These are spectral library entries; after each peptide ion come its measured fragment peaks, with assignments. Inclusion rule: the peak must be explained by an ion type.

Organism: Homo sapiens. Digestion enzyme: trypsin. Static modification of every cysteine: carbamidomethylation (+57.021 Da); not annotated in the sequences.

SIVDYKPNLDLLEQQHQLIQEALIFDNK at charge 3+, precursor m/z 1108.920
147.114 1.1% y(1) / 173.130 5.1% a(2) / 201.125 5.9% b(2) / 261.158 7.2% y(2) / 292.168 2.7% internal-YK / 300.193 1.5% b(3) / 376.187 3.5% y(3) / 415.222 7.5% b(4) / 523.253 10.1% y(4) / 550.294 3.5% a(5)
560.281 1.8% b(5)-H2O / 578.286 4.1% b(5) / 636.341 4.4% y(5) / 749.424 2.3% y(6) / 820.466 2.7% y(7) / 949.499 1.8% y(8) / 1060.535 1.2% y(9)-NH3 / 1077.570 3.6% y(9) / 1090.594 2.0% y(18)(2+) / 1145.591 2.3% b(10)
1190.638 3.1% y(10) / 1288.676 4.6% b(22)(2+) / 1301.697 4.9% y(22)-NH3(2+) / 1431.787 5.1% y(12) / 1568.853 5.9% y(13) / 1893.980 1.7% b(16) / 2022.046 5.6% b(17) / 2135.123 4.8% b(18) / 2248.211 7.0% b(19) / 2376.269 4.4% b(20)
2505.323 2.1% b(21) / 2619.397 48.3% y(22) / 2689.437 10.7% b(23) / 2729.469 1.7% y(23)-H2O / 2747.504 3.5% y(23) / 2802.531 3.6% b(24) / 3025.614 3.4% y(25) / 3064.586 2.9% b(26) / 3124.668 8.2% y(26) / 3324.770 100.0% precursor
Reliability: confident, 99%

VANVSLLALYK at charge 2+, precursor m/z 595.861
143.119 21.7% a(2) / 147.114 3.4% y(1) / 171.114 26.3% b(2) / 285.157 43.2% b(3) / 310.178 14.4% y(2) / 385.245 8.7% internal-SLLA / 423.262 12.4% y(3) / 494.301 14.0% y(4) / 607.386 13.0% y(5) / 720.464 16.5% y(6)
807.501 100.0% y(7) / 906.574 21.3% y(8) / 1020.617 43.3% y(9) / 1091.653 18.7% y(10)
Reliability: confident, 99%

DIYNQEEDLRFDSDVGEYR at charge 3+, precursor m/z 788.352
175.120 7.2% y(1) / 201.124 61.5% a(2) / 229.120 19.0% b(2) / 278.115 4.4% internal-YN / 338.185 9.6% y(2) / 392.185 5.4% b(3) / 506.225 3.3% b(4) / 524.250 2.2% y(4) / 622.299 3.8% y(10)(2+) / 623.318 20.1% y(5)
736.356 2.6% y(12)(2+) / 825.382 8.8% y(7) / 865.393 25.4% y(14)(2+) / 920.419 3.1% b(15)(2+) / 1067.979 35.2% y(17)(2+) / 1356.655 48.7% y(11) / 1600.738 21.4% y(13) / 1840.819 28.5% y(15)-NH3 / 1857.839 39.6% y(15) / 1954.874 14.9% y(16)-NH3
1971.870 100.0% y(16) / 2117.929 7.9% y(17)-NH3
Reliability: confident, 99%